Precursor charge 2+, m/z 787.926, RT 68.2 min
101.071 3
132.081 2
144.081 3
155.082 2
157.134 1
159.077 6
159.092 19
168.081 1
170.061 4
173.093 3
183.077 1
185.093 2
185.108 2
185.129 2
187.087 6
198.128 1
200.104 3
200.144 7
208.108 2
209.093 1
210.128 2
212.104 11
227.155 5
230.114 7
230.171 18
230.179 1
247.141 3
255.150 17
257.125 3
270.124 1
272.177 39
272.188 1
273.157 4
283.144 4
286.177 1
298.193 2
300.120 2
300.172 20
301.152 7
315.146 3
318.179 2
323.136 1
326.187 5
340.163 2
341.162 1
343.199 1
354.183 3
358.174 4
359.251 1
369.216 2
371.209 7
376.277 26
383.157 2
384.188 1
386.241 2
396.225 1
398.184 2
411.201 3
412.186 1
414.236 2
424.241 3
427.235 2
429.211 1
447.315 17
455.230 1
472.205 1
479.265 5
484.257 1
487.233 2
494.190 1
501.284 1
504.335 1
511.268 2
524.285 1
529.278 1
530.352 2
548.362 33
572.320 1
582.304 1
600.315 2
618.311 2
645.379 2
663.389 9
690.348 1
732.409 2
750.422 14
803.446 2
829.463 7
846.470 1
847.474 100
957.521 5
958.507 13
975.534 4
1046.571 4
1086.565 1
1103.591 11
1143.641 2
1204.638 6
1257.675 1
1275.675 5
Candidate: WLATGAQPSDTAK(+229.16)
Certainty: almost certain
Modified residues: a TMT 6/10/11-plex tag on K13 | Molecular formula: C67[13C]4H112N17[15N]O22 | Monoisotopic mass: 1573.8303 Da | Share of listed intensity explained: 79%
Peaks accounted for:
mz,ion
847.47,y6
272.18,a2
548.36,y3
376.28,y1
300.17,b2
159.09,imm(W)
230.17,intact tag
447.32,y2
750.42,y5
958.51,y7-17
1103.59,y9
212.10,int ATG-18
663.39,y4
371.21,b3
829.46,y6-18
301.15,int ATGA
230.11,int ATG
1204.64,y10
159.08,int TG
479.27,y7-18^2+
1275.68,y11
957.52,y7-18
1046.57,y8
975.53,y7
358.17,int TGAQ
200.10,int AQ
424.24,y6^2+
101.07,imm(Q)
257.13,int GAQ
173.09,int AT
300.12,int PSD
600.32,b6
155.08,int AT-18
732.41,y5-18
185.09,int PS
530.35,y3-18
645.38,y4-18
185.13,int LA
511.27,b5-18
529.28,b5
384.19,int AQPS
157.13,int LA-28
343.20,int LATG
572.32,a6
1086.57,y9-17
472.21,int PSDTA
582.30,b6-18
501.28,a5
359.25,y1-17
286.18,int LAT
1257.68,y11-18

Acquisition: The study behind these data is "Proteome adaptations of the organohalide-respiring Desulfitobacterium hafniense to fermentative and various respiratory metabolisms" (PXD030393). The sample was obtained from Desulfitobacterium hafniense DCB-2. The sample: strain: DCB-2; material: cells; extract: OFF-Gel peptide fraction; fraction: 04. Proteins were cut into peptides with trypsin. Which instrument and fragmentation? Orbitrap Fusion Lumos and HCD.